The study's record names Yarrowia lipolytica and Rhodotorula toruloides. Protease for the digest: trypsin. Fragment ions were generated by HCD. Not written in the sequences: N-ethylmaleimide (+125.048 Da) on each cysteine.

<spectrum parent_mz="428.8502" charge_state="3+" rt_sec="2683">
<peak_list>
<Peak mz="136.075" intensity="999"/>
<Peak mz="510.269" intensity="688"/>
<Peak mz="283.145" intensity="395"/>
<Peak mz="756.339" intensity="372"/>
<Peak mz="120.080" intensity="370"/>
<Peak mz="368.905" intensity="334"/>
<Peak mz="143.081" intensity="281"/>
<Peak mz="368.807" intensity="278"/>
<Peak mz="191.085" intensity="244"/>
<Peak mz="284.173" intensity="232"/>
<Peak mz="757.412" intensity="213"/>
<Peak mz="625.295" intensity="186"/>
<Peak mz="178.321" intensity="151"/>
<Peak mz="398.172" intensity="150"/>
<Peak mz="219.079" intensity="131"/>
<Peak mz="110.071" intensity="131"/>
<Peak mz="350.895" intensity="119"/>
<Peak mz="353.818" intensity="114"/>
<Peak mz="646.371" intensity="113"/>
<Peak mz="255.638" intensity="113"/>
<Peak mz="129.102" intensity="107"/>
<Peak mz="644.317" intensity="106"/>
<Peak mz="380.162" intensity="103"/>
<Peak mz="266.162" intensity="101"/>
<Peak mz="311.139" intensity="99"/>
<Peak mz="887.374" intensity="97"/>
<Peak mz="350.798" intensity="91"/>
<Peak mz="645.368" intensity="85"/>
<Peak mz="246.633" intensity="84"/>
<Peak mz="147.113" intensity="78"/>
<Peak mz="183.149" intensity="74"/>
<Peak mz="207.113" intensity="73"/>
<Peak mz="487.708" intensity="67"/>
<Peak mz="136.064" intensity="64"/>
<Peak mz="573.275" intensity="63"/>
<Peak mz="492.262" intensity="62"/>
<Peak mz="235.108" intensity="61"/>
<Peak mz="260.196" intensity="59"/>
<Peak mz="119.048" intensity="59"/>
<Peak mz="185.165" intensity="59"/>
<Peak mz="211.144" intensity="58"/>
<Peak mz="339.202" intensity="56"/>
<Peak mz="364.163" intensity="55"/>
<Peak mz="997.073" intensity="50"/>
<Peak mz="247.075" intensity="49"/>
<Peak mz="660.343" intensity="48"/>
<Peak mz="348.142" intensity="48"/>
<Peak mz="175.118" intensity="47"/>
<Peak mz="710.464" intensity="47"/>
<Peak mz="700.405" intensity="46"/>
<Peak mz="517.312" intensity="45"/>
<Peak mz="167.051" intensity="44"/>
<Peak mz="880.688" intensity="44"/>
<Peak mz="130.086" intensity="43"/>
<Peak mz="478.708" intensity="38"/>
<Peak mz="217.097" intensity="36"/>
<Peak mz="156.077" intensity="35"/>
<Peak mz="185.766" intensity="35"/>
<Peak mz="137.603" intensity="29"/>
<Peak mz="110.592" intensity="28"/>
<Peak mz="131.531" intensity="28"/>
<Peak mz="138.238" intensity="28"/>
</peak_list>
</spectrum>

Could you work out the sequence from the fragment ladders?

The precursor sits at m/z 428.8502 with charge 3+, so the neutral mass is 1283.529 Da.

y ions, from the C-terminus, starting at water plus a proton (19.018):
y1 147.113: +128.095 = K
y2 284.173: +137.060 = H
y4 510.269: +226.096 = tentatively E + P, order unknown
y5 625.295: +115.026 = D
y6 756.339: +131.044 = M
y7 887.374: +131.035 = M
How far from the last y ion to MH+? 397.16 = residues left unassigned

b ions: N-terminus first, starting mass one proton (1.007):
b2 311.139: +310.132 = tentatively F + Y, order unknown
b3 398.172: +87.033 = S

What the steps support is [310.132]SMMD[226.096]HK; they leave the rest open.

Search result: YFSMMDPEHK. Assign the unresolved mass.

Gap 310.132 -> YF (310.132)
Gap 226.096 -> PE (226.095)
The whole peptide comes to 1283.531 Da, against 1283.529 measured.

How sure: confident
Peaks accounted for:
110.071,immonium H
120.080,immonium F
129.102,y1-H2O
130.086,y1-NH3
136.075,immonium Y
147.113,y1
191.085,int SM-CO
207.113,y3²⁺
217.097,int FS-H2O
219.079,int SM
235.108,int FS
246.633,y4-H2O²⁺
247.075,int MD
255.638,y4²⁺
266.162,y2-H2O
283.145,a2
284.173,y2
311.139,b2
364.163,int PEH
380.162,b3-H2O
398.172,b3
478.708,y8-H2O²⁺
487.708,y8²⁺
492.262,y4-H2O
510.269,y4
625.295,y5
756.339,y6
887.374,y7